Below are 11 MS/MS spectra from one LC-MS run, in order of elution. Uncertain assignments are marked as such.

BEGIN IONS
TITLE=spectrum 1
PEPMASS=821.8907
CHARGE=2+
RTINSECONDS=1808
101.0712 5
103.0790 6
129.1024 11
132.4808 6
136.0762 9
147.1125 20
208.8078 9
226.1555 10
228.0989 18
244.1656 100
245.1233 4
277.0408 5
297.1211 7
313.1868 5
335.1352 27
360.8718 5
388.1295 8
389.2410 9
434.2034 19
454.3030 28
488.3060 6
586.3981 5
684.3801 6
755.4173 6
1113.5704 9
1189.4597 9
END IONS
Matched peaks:
* 147.1125 = y1
* 244.1656 = y2
* 454.3030 = y4
* 684.3801 = y6
* 755.4173 = y7
* 1113.5704 = y10
* 228.0989 = b2
* 388.1295 = b3
* 1189.4597 = b11
* 129.1024 = y1-H2O
* 226.1555 = y2-H2O
Candidate: [Delta:H(2)C(2)]-NSC[Carbamidomethyl]AADDKATEPLPK (90%)

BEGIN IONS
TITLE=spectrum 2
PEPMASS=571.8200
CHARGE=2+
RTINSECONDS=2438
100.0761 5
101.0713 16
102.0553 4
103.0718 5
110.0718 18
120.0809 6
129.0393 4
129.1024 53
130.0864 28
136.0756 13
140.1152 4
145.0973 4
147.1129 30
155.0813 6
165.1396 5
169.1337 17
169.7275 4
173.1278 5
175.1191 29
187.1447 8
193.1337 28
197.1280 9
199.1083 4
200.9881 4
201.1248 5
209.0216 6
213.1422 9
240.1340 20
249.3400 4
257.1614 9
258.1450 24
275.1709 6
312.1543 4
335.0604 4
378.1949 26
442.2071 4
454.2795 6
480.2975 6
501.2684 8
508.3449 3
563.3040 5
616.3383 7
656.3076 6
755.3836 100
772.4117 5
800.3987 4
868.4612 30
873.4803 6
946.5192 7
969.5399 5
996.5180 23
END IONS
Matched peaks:
* 147.1129 = y1
* 275.1709 = y2
* 946.5192 = y7
* 197.1280 = b2
* 454.2795 = b4
* 755.3836 = b6
* 378.1949 = b6(2+)
* 868.4612 = b7
* 996.5180 = b8
* 129.1024 = y1-H2O
* 130.0864 = y1-NH3
* 257.1614 = y2-H2O
* 258.1450 = y2-NH3
* 169.1337 = a2
* 563.3040 = p-NH3(2+)
* 101.0713 = imm. Q
Candidate: [Delta:H(2)C(2)]-VATRWDIQK (85%); alternatively anything else (15%)

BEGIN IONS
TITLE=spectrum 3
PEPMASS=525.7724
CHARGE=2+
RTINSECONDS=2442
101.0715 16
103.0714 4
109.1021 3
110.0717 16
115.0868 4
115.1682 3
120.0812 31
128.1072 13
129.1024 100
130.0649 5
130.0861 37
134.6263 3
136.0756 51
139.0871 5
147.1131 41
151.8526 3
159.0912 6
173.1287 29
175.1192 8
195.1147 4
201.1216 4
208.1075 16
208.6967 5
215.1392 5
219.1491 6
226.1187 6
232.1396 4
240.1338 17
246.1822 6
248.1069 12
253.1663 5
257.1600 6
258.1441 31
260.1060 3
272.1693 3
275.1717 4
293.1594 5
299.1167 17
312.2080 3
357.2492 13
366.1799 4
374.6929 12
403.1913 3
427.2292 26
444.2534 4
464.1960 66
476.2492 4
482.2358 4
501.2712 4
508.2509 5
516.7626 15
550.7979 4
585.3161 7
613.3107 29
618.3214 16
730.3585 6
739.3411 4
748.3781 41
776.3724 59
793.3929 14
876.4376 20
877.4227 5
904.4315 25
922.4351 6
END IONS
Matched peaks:
* 147.1131 = y1
* 275.1717 = y2
* 739.3411 = y5
* 427.2292 = b3
* 613.3107 = b4
* 776.3724 = b5
* 904.4315 = b6
* 129.1024 = y1-H2O
* 130.0861 = y1-NH3
* 257.1600 = y2-H2O
* 258.1441 = y2-NH3
* 128.1072 = a1
* 585.3161 = a4
* 748.3781 = a5
* 876.4376 = a6
* 516.7626 = p-H2O(2+)
* 101.0715 = imm. Q
* 136.0756 = imm. Y
* 159.0912 = imm. W
Candidate: [Acetyl]-IRDWYQK (65%); alternatively anything else (35%)

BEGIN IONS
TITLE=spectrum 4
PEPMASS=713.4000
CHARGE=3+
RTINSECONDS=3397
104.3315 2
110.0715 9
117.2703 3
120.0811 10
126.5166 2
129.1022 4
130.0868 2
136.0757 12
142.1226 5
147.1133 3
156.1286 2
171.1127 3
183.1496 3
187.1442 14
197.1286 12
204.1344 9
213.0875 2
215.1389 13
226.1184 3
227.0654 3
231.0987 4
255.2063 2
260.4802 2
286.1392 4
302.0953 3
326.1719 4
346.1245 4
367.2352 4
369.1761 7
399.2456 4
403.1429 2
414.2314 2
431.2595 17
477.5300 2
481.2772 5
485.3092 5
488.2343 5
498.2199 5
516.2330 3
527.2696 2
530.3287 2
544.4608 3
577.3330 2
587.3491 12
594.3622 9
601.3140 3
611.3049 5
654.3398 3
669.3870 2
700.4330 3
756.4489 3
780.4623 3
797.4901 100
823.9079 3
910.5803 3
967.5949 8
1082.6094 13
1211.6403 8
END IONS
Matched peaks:
* 147.1133 = y1
* 204.1344 = y2
* 431.2595 = y4
* 530.3287 = y5
* 587.3491 = y6
* 700.4330 = y7
* 797.4901 = y8
* 399.2456 = y8(2+)
* 910.5803 = y9
* 967.5949 = y10
* 1082.6094 = y11
* 1211.6403 = y12
* 129.1022 = y1-H2O
* 130.0868 = y1-NH3
* 414.2314 = y4-NH3
* 780.4623 = y8-NH3
* 369.1761 = b3-NH3
* 171.1127 = int. GL
* 187.1442 = int. LT-CO
* 197.1286 = int. LT-H2O
* 213.0875 = int. TE-H2O
* 215.1389 = int. LT
* 231.0987 = int. TE
* 286.1392 = int. DGL
* 302.0953 = int. EDG
* 346.1245 = int. TED
* 367.2352 = int. PLGV
* 403.1429 = int. TEDG
* 481.2772 = int. PLGVN
* 594.3622 = int. PLGVNL
Candidate: QQ[Deamidated]KQAKLTEDGLPLGVNLGK (45%); alternatively Q[Deamidated]QKQAKLTEDGLPLGVNLGK (20%); alternatively QQKQAKLTEDGLPLGVNLGK isolated at M+1 (15%); alternatively QQKQ[Deamidated]AKLTEDGLPLGVNLGK (5%)
The extra dalton could be deamidation or an isotope peak.

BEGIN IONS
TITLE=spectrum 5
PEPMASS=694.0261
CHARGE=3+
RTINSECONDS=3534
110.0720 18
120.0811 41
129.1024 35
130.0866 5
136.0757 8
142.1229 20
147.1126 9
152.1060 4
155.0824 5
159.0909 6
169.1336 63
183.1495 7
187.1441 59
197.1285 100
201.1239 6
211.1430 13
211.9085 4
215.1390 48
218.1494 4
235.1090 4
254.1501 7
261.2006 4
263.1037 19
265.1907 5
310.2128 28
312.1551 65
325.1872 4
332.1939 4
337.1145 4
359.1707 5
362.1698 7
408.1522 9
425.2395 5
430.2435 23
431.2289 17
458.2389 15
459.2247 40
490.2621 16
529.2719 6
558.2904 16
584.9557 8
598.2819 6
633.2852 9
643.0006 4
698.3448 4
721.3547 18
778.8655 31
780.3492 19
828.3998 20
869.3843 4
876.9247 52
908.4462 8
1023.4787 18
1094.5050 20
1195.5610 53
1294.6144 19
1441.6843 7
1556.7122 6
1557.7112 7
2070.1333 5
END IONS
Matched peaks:
* 147.1126 = y1
* 218.1494 = y2
* 332.1939 = y3
* 633.2852 = y5
* 780.3492 = y6
* 908.4462 = y7
* 1023.4787 = y8
* 1094.5050 = y9
* 1195.5610 = y10
* 598.2819 = y10(2+)
* 1294.6144 = y11
* 1441.6843 = y12
* 721.3547 = y12(2+)
* 1556.7122 = y13
* 778.8655 = y13(2+)
* 828.3998 = y14(2+)
* 876.9247 = y15(2+)
* 584.9557 = y15(3+)
* 215.1390 = b2
* 129.1024 = y1-H2O
* 130.0866 = y1-NH3
* 201.1239 = y2-NH3
* 197.1285 = b2-H2O
* 310.2128 = b3-H2O
* 187.1441 = a2
* 183.1495 = int. LP-CO
* 211.1430 = int. LP
* 235.1090 = int. DF-CO
* 263.1037 = int. DF
* 312.1551 = int. PVD
* 362.1698 = int. VDF
* 425.2395 = int. LPVD
* 459.2247 = int. PVDF
* 558.2904 = int. PVDFV
* 120.0811 = imm. F
* 1557.7112 = y13+i
Candidate: ITLPVDFVTADKFD[Carbamidomethyl]ENAK (40%); alternatively ITLPVDFVTADKFDE[Carbamidomethyl]NAK (35%); alternatively anything else (25%)
Localization is not certain.

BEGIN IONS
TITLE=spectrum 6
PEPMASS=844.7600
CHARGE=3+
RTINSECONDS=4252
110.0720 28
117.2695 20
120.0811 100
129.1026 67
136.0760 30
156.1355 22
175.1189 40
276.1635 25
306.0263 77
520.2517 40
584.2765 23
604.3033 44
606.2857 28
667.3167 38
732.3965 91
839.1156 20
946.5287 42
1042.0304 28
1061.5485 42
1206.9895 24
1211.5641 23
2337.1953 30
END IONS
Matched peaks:
* 175.1189 = y1
* 604.3033 = y5
* 732.3965 = y6
* 946.5287 = y8
* 1061.5485 = y9
* 520.2517 = b4
* 667.3167 = b5
* 1211.5641 = b10
* 606.2857 = b10(2+)
* 110.0720 = imm. H
* 120.0811 = imm. F
Candidate: [Delta:H(2)C(2)]-LNEHFLNTTDFLDTIKSNLDR (35%); alternatively anything else (65%)

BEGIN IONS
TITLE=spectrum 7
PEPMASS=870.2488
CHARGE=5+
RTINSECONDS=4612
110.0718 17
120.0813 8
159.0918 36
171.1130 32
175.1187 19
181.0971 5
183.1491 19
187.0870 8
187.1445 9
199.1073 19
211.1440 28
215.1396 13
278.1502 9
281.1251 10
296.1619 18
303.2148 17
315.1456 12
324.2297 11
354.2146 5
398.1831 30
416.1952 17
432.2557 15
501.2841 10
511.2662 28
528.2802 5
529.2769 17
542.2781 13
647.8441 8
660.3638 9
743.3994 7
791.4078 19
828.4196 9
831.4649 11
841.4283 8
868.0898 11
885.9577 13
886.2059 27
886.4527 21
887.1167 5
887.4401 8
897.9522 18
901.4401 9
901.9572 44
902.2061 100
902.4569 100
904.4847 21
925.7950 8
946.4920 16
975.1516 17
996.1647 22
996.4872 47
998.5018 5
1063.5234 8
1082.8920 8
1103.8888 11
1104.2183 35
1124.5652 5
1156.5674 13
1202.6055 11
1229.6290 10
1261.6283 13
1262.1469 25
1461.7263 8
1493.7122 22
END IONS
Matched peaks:
* 175.1187 = y1
* 303.2148 = y2
* 432.2557 = y3
* 660.3638 = y5
* 791.4078 = y6
* 904.4847 = y7
* 946.4920 = y15(2+)
* 1063.5234 = y17(2+)
* 1156.5674 = y18(2+)
* 1261.6283 = y20(2+)
* 841.4283 = y20(3+)
* 887.1167 = y21(3+)
* 1493.7122 = y24(2+)
* 996.1647 = y24(3+)
* 1103.8888 = y27(3+)
* 315.1456 = b3
* 416.1952 = b4
* 529.2769 = b5
* 743.3994 = b7
* 1124.5652 = y18-CH4SO(2+)
* 1229.6290 = y20-CH4SO(2+)
* 1461.7263 = y24-CH4SO(2+)
* 398.1831 = b4-H2O
* 511.2662 = b5-H2O
* 501.2841 = a5
* 278.1502 = int. TPP-H2O
* 296.1619 = int. TPP
* 324.2297 = int. PII
* 110.0718 = imm. H
* 159.0918 = imm. W
* 1104.2183 = y27(3+)+i
Candidate: AGWTIITPPTPIIPDDHPLWM[Oxidation]SSK[Acetyl]WLSMNVLMLDEKR (25%); alternatively AGWTIITPPTPIIPDDHPLWMSSK[Acetyl]WLSM[Oxidation]NVLMLDEKR (10%); alternatively anything else (65%)
Localization is not certain.

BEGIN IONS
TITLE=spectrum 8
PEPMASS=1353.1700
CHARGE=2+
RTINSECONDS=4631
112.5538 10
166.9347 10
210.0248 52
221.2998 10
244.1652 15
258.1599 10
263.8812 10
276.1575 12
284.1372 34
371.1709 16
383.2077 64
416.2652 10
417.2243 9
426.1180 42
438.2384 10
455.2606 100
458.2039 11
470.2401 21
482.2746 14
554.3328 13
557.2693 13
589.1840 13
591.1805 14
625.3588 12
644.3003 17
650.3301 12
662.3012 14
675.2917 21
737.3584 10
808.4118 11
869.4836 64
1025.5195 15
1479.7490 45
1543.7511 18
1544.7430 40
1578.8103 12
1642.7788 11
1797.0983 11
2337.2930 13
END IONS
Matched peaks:
* 244.1652 = y2
* 455.2606 = y4
* 554.3328 = y5
* 625.3588 = y6
* 869.4836 = y8
* 1543.7511 = y14
* 438.2384 = y4-NH3
* 662.3012 = b7-H2O
* 371.1709 = int. SPW
* 383.2077 = int. PWV
* 470.2401 = int. VSPW
* 482.2746 = int. PWVV
* 1544.7430 = y14+i
Candidate: SFGTTVSPWVVPMDALM[Oxidation]PFAVPNPK isolated at M+1 (55%); alternatively SFGTTVSPWVVPM[Oxidation]DALMPFAVPNPK isolated at M+1 (35%)
Localization is not certain.

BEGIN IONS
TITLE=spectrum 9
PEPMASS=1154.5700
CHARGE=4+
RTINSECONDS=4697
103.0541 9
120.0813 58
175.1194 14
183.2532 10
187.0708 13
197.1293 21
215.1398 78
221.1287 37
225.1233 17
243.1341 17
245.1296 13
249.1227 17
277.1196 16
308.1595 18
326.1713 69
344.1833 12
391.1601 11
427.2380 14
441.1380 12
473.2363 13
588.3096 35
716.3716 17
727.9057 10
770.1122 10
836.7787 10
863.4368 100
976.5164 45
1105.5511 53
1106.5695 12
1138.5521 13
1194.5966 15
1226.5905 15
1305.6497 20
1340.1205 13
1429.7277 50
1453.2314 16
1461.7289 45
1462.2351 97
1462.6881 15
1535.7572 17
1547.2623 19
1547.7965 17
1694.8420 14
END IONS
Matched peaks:
* 175.1194 = y1
* 588.3096 = y5
* 716.3716 = y6
* 863.4368 = y7
* 976.5164 = y8
* 1105.5511 = y9
* 1535.7572 = y13
* 1226.5905 = y20(2+)
* 1461.7289 = y24(2+)
* 243.1341 = b2
* 344.1833 = b3
* 1194.5966 = y20-CH4SO(2+)
* 1453.2314 = y24-NH3(2+)
* 225.1233 = b2-H2O
* 326.1713 = b3-H2O
* 473.2363 = b4-H2O
* 215.1398 = a2
* 187.0708 = int. GE
* 221.1287 = int. TF-CO
* 245.1296 = int. PF
* 249.1227 = int. TF
* 277.1196 = int. FE
* 391.1601 = int. FEN
* 120.0813 = imm. F
* 1462.2351 = y24(2+)+i
Candidate: EITFENGEELTEEGLPFLILFHM[Oxidation]KEDTESLEIFQNEVAR isolated at M+2 (55%); alternatively EITFEN[Deamidated]GEELTEEGLPFLILFHM[Oxidation]KEDTESLEIFQNEVAR isolated at M+1 (35%)
The extra dalton could be deamidation or an isotope peak.

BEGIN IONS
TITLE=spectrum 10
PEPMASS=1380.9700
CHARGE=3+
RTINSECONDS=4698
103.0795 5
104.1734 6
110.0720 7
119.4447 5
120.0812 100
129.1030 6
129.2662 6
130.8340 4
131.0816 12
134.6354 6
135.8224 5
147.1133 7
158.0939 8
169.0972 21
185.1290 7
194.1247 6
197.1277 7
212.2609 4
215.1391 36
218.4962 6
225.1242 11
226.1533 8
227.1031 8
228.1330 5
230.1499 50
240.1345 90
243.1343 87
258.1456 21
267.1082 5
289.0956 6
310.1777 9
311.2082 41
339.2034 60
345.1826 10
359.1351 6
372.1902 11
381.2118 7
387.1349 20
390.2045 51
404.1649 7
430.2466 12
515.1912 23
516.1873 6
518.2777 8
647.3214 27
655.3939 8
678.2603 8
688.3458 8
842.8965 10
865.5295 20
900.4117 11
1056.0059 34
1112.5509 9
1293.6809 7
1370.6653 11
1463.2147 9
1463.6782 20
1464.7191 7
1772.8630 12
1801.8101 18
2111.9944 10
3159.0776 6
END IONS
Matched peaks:
* 147.1133 = y1
* 310.1777 = y2
* 381.2118 = y3
* 518.2777 = y4
* 647.3214 = y5
* 1293.6809 = y10
* 842.8965 = y13(2+)
* 900.4117 = y14(2+)
* 1056.0059 = y17(2+)
* 1112.5509 = y18(2+)
* 1463.2147 = y24(2+)
* 1801.8101 = y29(2+)
* 243.1343 = b2
* 390.2045 = b3
* 129.1030 = y1-H2O
* 225.1242 = b2-H2O
* 372.1902 = b3-H2O
* 215.1391 = a2
* 227.1031 = int. PE
* 267.1082 = int. EH
* 289.0956 = int. C[Carbamidomethyl]Q
* 387.1349 = int. PEC[Carbamidomethyl]
* 515.1912 = int. PEC[Carbamidomethyl]Q
* 678.2603 = int. PEC[Carbamidomethyl]QY
* 110.0720 = imm. H
* 120.0812 = imm. F
Candidate: ELFFPEC[Carbamidomethyl]QYWGSELQ[Deamidated]LPTLDFEDVLRYDEHAYK isolated at M+2 (80%); alternatively ELFFPEC[Carbamidomethyl]Q[Deamidated]YWGSELQLPTLDFEDVLRYDEHAYK isolated at M+2 (10%)

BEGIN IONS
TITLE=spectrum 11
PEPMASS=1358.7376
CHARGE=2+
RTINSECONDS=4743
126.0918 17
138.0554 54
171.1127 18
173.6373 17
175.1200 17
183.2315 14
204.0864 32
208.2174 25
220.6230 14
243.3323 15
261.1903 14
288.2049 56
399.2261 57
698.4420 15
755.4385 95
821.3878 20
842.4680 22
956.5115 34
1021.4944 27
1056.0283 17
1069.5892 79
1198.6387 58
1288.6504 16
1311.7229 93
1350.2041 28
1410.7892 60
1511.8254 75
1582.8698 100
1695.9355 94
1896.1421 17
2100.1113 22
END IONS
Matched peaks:
* 175.1200 = y1
* 288.2049 = y2
* 755.4385 = y7
* 842.4680 = y8
* 956.5115 = y9
* 1069.5892 = y10
* 1198.6387 = y11
* 1311.7229 = y12
* 1410.7892 = y13
* 1511.8254 = y14
* 1582.8698 = y15
* 1695.9355 = y16
* 171.1127 = b1
* 399.2261 = b3
* 821.3878 = b7
* 1021.4944 = b9
* 1288.6504 = b12-H2O
* 1350.2041 = p-NH3(2+)
Candidate: [Acetyl]-KLDSMGFTVLATVLELNSPGAIELR (90%)

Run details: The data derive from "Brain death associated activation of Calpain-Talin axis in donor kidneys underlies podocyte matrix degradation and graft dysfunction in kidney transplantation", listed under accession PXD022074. Sample species: Homo sapiens. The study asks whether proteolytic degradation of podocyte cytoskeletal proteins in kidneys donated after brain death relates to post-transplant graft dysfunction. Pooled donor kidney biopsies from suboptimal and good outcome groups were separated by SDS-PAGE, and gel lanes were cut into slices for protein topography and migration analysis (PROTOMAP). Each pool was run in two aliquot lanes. Conditions of this sample: run type: fraction series; material: kidney cortex biopsy, pooled; fraction: gel slice 15. Proteins were cut into peptides with trypsin. Measured on Q Exactive HF.